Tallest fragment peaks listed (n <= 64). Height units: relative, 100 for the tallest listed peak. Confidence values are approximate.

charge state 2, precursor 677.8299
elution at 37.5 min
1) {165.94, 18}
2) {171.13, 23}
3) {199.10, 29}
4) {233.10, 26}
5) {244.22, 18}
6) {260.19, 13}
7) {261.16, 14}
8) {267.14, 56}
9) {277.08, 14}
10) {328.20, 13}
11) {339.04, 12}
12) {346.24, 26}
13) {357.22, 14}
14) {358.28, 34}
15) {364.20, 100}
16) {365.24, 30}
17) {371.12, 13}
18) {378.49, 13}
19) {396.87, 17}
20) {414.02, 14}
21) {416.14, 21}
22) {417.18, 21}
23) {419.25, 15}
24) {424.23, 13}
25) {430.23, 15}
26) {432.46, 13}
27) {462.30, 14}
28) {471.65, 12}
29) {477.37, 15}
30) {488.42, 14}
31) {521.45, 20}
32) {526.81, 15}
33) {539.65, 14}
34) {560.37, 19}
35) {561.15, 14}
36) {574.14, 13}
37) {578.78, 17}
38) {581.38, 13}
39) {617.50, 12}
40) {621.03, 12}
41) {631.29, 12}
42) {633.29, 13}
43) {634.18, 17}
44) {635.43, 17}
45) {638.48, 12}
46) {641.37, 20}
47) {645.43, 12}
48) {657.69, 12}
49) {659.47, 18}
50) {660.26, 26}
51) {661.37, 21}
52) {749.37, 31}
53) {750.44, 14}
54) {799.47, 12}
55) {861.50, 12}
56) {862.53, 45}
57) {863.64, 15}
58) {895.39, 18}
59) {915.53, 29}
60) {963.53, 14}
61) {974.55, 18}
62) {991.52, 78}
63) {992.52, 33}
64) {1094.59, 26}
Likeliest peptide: KDGN(deam)YGLIEPTF (0.95)
Molecular formula: C62H91N13O21
Calculated monoisotopic mass: 1353.6452 Da
Intensity explained: 38%
Bond coverage: 6 of 11
Precursor neutral mass: 1353.645 Da
Matched peaks: y2+ at 267.14; y3+ at 364.20; b2+ at 244.22; b4+ at 416.14; b7+ at 749.37; b8+ at 862.53; b9+ at 991.52; y3-H2O+ at 346.24; b9-NH3+ at 974.55; a9+ at 963.53; y3+ isotope at 365.24; b7+ isotope at 750.44; b8+ isotope at 863.64; b9+ isotope at 992.52

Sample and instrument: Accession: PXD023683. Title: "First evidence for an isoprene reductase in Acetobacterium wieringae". Conditions of this sample: organism: enrichment culture (Acetobacterium wieringae and Comamonas sp.); material: cells; medium: H2/bicarbonate minimal medium; treatment: isoprene; time: 10 days. Proteins were digested with trypsin. Fragmentation by HCD; spectra measured on Orbitrap Fusion Lumos. Fragment m/z values are accurate only to about 0.5.